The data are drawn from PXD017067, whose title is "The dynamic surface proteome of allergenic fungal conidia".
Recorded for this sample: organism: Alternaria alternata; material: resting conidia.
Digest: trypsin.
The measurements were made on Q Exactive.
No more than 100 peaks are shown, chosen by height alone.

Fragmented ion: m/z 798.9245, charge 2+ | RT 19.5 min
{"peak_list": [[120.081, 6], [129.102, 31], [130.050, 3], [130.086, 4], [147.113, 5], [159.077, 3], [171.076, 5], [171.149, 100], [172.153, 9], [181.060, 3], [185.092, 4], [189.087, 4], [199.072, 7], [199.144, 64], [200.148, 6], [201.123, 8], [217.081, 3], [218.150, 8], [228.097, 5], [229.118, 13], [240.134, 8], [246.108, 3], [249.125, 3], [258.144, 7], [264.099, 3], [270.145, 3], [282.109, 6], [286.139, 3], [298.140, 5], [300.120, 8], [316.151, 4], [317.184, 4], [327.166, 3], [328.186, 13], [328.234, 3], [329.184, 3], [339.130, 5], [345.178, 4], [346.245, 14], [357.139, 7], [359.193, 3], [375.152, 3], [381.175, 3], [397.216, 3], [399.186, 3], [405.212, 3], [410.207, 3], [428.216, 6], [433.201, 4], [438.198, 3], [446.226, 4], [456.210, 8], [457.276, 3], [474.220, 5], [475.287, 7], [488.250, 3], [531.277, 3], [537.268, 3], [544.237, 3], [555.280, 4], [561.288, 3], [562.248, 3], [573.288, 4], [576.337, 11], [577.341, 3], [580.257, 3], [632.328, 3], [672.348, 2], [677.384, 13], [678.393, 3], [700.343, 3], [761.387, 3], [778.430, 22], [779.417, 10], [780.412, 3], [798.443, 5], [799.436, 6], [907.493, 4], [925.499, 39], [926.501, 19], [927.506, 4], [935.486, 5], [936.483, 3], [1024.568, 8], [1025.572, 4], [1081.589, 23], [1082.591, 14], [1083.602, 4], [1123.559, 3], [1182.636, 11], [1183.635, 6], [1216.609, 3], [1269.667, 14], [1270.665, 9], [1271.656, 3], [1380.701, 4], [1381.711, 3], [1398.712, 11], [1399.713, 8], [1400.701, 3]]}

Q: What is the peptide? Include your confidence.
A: {"VVESTGVFTTTEKAK": "firm, 99%"}

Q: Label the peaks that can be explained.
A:
a2 171.15
b2 199.14
y8 925.50
y1-H2O 129.10
y10 1081.59
y7 778.43
y8 M+1 926.50
y10 M+1 1082.59
y12 1269.67
y3 346.25
internal-VE 229.12
y6 677.38
b3 328.19
y5 576.34
y13 1398.71
y11 1182.64
y12 M+1 1270.67
a2 M+1 172.15
internal-EK-H2O 240.13
y2 218.15
y13 M+1 1399.71
y2-NH3 201.12
y9 1024.57
internal-ES-H2O 199.07
internal-EK 258.14
y4 475.29
b2 M+1 200.15
y11 M+1 1183.64
Imm-F 120.08
internal-ST-H2O 171.08
y1 147.11
internal-VES-H2O 298.14
internal-STG-H2O 228.10
y8 M+2 927.51
b6-H2O 555.28
internal-VES 316.15
y8-H2O 907.49
y9 M+1 1025.57
b6 573.29
y10 M+2 1083.60
y1-NH3 130.09
y13-H2O 1380.70
internal-STGV 345.18
internal-ST 189.09
y6 M+1 678.39
internal-ES 217.08
y5 M+1 577.34
y3-H2O 328.23
internal-TEK 359.19
y13-H2O M+1 1381.71
internal-FT 249.13
y4-H2O 457.28
internal-ESTG 375.15
internal-TGVF 405.21
internal-STG 246.11
internal-TG 159.08
internal-EKA 329.18

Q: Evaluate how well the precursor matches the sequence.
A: The expected m/z is 798.9276, making the error -3.9 ppm.